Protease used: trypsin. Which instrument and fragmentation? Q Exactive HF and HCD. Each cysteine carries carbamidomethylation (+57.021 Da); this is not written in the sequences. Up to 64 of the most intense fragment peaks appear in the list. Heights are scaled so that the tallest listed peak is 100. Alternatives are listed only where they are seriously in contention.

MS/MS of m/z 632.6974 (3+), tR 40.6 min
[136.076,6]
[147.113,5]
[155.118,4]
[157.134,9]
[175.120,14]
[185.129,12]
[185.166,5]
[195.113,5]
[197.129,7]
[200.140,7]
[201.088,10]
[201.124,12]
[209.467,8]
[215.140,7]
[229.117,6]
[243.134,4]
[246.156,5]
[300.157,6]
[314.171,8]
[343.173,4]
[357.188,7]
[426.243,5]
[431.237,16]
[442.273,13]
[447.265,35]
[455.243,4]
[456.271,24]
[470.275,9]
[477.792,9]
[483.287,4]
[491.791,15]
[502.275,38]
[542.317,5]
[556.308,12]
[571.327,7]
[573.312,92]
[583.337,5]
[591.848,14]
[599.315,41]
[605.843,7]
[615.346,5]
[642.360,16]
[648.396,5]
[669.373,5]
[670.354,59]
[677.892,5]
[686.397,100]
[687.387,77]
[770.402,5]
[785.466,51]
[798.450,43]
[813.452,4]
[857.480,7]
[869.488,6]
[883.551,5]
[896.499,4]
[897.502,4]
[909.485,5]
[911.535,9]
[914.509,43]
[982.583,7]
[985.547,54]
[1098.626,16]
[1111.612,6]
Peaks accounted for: no assignments
Putative peptide: unknown
Precursor neutral mass: 1895.070 Da